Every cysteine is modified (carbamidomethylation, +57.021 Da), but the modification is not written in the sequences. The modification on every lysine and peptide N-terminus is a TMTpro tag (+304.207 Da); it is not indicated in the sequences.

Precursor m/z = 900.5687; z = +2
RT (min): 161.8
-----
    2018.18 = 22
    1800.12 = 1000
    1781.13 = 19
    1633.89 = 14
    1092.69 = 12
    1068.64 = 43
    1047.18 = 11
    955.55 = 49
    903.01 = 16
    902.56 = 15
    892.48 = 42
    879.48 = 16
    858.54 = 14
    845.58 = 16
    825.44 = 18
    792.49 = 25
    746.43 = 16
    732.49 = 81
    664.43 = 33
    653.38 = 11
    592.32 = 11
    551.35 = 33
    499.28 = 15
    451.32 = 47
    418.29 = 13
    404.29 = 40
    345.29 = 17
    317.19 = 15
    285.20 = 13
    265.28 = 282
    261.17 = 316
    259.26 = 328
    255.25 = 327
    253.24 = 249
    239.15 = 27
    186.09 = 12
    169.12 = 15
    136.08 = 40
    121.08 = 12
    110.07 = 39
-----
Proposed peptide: VFLQYLPAIK
Reliability: fairly confident
Chemical formula: C76[13C]14H144N14[15N]4O19 | Theoretical neutral mass: 1799.1206 Da | Matched intensity: 42% | Bond coverage: 7 of 9 | Precursor neutral mass: 1799.123 Da | Order not fixed by the main ion series: P7-I9
Peak identities: {"451.32": "y1 +K", "732.49": "y4 +PAI", "845.58": "y5 +L", "404.29": "b1 +V", "551.35": "b2 +F", "664.43": "b3 +L", "792.49": "b4 +Q", "955.55": "b5 +Y", "1068.64": "b6 +L", "1800.12": "p", "136.08": "imm Y"}

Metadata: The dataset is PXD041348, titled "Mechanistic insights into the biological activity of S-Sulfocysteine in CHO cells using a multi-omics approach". The sample derives from Cricetulus griseus. Conditions of this sample: run type: fraction series; strain: CHO-K1 GS; material: cells; extract: tryptic peptides, high pH reversed-phase fraction; fraction: fraction 4. The peptides result from digestion with trypsin. Instrument: timsTOF Pro.